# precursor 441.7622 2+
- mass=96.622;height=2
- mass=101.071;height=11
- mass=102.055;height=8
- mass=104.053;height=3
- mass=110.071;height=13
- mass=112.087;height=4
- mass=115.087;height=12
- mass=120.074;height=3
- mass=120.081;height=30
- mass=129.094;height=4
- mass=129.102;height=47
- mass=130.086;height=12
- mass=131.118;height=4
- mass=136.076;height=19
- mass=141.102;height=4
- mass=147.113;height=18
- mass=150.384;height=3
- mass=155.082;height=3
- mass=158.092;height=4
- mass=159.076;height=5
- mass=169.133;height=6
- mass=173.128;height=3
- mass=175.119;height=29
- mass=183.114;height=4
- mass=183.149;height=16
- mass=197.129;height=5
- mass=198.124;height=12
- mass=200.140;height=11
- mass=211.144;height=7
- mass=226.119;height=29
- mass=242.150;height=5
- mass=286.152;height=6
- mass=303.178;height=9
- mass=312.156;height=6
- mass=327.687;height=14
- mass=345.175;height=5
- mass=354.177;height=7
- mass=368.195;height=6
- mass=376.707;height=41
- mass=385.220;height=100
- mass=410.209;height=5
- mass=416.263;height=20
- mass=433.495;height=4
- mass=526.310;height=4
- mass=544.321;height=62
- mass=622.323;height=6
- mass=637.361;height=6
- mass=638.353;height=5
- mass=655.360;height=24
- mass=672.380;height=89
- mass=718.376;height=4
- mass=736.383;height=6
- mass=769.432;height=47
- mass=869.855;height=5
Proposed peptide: LPQQLQR [very high]
Mods: none
Elemental formula: C38H67N13O11
Monoisotopic mass: 881.5083 Da
Precursor error: +1.8 ppm
Interpreted peaks: 101.071 = Q immonium, 112.087 = R-NH3 immonium, 158.092 = y1-NH3, 175.119 = y1, 183.149 = a2, 198.124 = internal PQ-CO, 211.144 = b2, 226.119 = internal PQ, 242.150 = internal QL, 286.152 = y2-NH3, 303.178 = y2, 354.177 = internal PQQ, 376.707 = y6-NH3²⁺, 385.220 = y6²⁺, 416.263 = y3, 526.310 = y4-H2O, 544.321 = y4, 655.360 = y5-NH3, 672.380 = y5, 769.432 = y6

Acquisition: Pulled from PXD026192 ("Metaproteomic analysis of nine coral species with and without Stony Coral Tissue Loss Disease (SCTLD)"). Conditions of this sample: organism: Pseudodiploria clivosa; material: coral nubbin (tissue with skeleton). Digestion: trypsin. Spectra were acquired on Orbitrap Fusion Lumos.